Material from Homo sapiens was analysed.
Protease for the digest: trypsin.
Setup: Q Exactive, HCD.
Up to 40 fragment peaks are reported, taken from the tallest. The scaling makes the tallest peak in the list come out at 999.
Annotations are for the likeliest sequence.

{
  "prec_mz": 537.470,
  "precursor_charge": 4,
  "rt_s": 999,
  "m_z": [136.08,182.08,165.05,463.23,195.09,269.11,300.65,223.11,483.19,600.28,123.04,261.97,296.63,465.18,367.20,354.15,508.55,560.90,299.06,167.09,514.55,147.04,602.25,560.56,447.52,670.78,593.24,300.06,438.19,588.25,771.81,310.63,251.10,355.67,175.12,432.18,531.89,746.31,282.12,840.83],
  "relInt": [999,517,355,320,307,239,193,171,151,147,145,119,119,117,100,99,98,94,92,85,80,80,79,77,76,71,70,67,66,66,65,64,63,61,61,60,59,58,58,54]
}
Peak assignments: Imm-Y = 136.08 | a2 = 167.09 | y1 = 182.08 | b2 = 195.09 | y2-H2O = 251.10 | y2 = 269.11 | b3 = 282.12 | b7 2+ = 310.63 | b8 2+ = 354.15 | b14 3+ = 447.52 | b6-H2O = 465.18 | b6 = 483.19 | b17 3+ = 514.55 | b13-H2O 2+ = 593.24 | b13 2+ = 602.25 | b14 2+ = 670.78
Proposed peptide: HGSGSGHSSSHGQHGSGSSYSY (0.99)
PTMs: none | Calculated monoisotopic mass: 2145.8485 Da | Organism: Homo sapiens